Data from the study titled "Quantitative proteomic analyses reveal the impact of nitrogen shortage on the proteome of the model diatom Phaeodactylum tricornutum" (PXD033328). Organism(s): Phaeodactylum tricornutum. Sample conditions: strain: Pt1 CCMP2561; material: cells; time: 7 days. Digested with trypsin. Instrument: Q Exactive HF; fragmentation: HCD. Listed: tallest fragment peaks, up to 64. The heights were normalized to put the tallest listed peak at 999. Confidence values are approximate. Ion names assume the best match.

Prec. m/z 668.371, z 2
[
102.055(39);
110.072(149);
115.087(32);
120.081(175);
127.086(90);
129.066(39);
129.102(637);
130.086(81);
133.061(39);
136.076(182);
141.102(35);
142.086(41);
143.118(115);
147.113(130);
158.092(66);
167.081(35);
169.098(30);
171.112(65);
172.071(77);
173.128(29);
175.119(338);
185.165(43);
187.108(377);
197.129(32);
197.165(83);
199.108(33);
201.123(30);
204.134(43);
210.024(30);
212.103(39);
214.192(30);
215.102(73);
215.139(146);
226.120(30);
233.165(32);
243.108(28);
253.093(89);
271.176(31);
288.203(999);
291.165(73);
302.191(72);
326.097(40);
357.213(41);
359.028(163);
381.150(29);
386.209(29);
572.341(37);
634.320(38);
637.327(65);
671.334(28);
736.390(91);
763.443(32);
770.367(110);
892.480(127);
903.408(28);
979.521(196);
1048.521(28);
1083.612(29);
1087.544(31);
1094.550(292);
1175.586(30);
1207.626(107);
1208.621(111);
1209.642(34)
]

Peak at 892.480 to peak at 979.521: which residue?
The gap comes to 87.041. The residue that fits is serine (S), residue mass 87.032.

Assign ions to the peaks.
136.076 = imm(Y), 158.092 = y1-17, 175.119 = y1, 214.192 = a2, 271.176 = y2-17, 288.203 = y2, 357.213 = b3, 386.209 = y3-17, 637.327 = y5, 736.390 = y6, 892.480 = y8, 979.521 = y9, 1048.521 = b10, 1094.550 = y10, 1207.626 = y11, 1208.621 = y11 isotope

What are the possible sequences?
KLDSGVVYADIR (good)

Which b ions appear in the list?
b3 and b10.

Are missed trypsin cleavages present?
After K1; 1 in total.